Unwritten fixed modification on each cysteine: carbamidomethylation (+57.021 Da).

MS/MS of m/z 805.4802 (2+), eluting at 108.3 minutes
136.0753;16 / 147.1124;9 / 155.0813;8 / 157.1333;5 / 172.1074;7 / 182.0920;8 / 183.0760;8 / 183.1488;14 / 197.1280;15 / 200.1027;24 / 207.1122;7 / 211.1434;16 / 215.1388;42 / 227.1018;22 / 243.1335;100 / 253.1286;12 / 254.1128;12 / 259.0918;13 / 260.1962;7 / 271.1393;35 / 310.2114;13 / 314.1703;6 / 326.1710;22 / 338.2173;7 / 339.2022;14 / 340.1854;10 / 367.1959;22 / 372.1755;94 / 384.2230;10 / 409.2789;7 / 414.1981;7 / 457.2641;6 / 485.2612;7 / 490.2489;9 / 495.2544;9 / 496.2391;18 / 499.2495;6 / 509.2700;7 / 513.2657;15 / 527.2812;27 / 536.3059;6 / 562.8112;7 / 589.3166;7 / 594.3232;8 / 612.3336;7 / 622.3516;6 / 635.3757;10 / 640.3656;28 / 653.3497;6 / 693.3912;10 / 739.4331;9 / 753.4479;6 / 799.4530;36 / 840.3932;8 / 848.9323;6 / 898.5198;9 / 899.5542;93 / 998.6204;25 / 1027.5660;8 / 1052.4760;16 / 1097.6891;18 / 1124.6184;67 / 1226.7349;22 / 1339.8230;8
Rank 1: QAAIEVVPSASALIIK
Reliability: 99%
Molecular formula: C73H128N18O22
Calculated mass: 1608.9451 Da
Share of listed intensity explained: 38%
Source protein: Large ribosomal subunit protein uL11 (RPL12, A0A671X718)
Protein positions: 54-69
Residues whose order the peaks leave open: Q1-A2, P8-I14
Assignments:
  147.1124 y1
  172.1074 a2
  182.0920 b2-H2O
  183.0760 b2-NH3
  200.1027 b2
  253.1286 b3-H2O
  254.1128 b3-NH3
  260.1962 y2
  271.1393 b3
  314.1703 internal-AIE
  367.1959 b4-NH3
  384.2230 b4
  414.1981 internal-PSASA
  495.2544 b5-H2O
  496.2391 b5-NH3
  513.2657 b5
  527.2812 internal-PSASAL
  594.3232 b6-H2O
  612.3336 b6
  693.3912 b7-H2O
  899.5542 y9
  998.6204 y10
  1097.6891 y11
  1226.7349 y12
  1339.8230 y13
Probably co-isolated: IEEIPEVPLVVEDK/2 at m/z 804.94, with b2 243.1335, b3 372.1755, b4 485.2612, y4 490.2489, y5 589.3166, y7 799.4530, y8 898.5198, y9 1027.5660, y10 1124.6184

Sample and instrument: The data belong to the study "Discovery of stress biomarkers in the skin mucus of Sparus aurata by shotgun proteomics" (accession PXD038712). Sample organism: Sparus aurata. Digestion protease: trypsin. Spectra from Q Exactive.